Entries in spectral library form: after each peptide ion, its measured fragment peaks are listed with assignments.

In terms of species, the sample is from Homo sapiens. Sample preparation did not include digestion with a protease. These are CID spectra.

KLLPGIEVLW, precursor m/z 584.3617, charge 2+
178.243 (29),
178.252 (37),
188.070 (15),
205.097 (8) (y1+),
337.258 (5) (b3-H2O+),
338.241 (5) (b3-NH3+),
355.269 (47) (b3+),
371.287 (6),
386.710 (5),
418.295 (7),
482.816 (6),
539.332 (71),
544.760 (7),
546.291 (21) (y4+),
553.113 (6),
553.157 (7),
556.999 (6),
561.736 (7),
565.995 (6),
566.236 (17),
566.330 (26),
567.068 (7),
567.328 (96),
570.706 (7),
599.531 (5),
602.990 (7),
604.263 (7),
604.415 (5) (b6-H2O+),
609.361 (7) (internal PGIEVL),
614.234 (6),
622.428 (28) (b6+),
630.390 (9),
631.344 (10),
662.234 (13),
751.469 (6) (b7+),
813.449 (100) (y7+),
850.539 (18) (b8+),
963.620 (72) (b9+),
965.719 (6),
985.115 (5)
Probability correct: 0.99

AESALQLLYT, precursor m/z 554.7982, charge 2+
151.089 (14),
178.247 (15),
201.087 (7) (b2+),
265.118 (8) (y2-H2O+),
283.128 (38) (y2+),
341.145 (5) (b4-H2O+),
359.155 (2) (b4+),
378.202 (12) (y3-H2O+),
396.212 (9) (y3+),
444.243 (2) (a5+),
454.225 (7) (b5-H2O+),
472.239 (32) (b5+),
491.286 (12) (y4-H2O+),
495.268 (12),
505.240 (10),
509.296 (80) (y4+),
523.739 (2),
527.781 (2),
536.786 (47),
536.832 (2),
537.222 (2),
582.288 (5) (b6-H2O+),
600.298 (100) (b6+),
603.775 (4),
604.273 (10),
608.615 (3),
619.343 (4) (y5-H2O+),
637.355 (36) (y5+),
713.382 (31) (b7+),
732.428 (7) (y6-H2O+),
750.435 (4) (y6+),
803.459 (2) (y7-H2O+),
808.451 (2) (b8-H2O+),
815.514 (2),
817.382 (3),
826.466 (66) (b8+),
888.415 (3),
890.496 (22) (y8-H2O+),
972.503 (2) (b9-NH3+),
989.528 (49) (b9+)
Probability correct: 0.99

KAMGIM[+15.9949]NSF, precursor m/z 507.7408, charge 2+
151.059 (8),
151.079 (22),
151.090 (62),
151.102 (15),
151.111 (7),
151.121 (7),
178.245 (57),
178.255 (10),
219.076 (7),
221.960 (34),
235.144 (20),
263.139 (19),
288.080 (9),
301.057 (10),
313.168 (11) (b3-H2O+),
331.179 (8) (b3+),
334.085 (46),
352.097 (7),
378.076 (10),
395.126 (7),
396.085 (100),
416.197 (8) (b8-H2O++),
425.201 (30) (b8++),
476.245 (7),
489.601 (6),
489.708 (35),
489.745 (9),
490.060 (24),
490.221 (7),
491.054 (18),
514.196 (10) (y4+),
525.808 (7),
571.354 (9),
648.322 (20) (b6+),
684.302 (7) (y6+),
714.505 (7),
751.398 (56),
777.408 (11),
786.413 (10),
849.390 (48) (b8+)
Probability correct: 0.99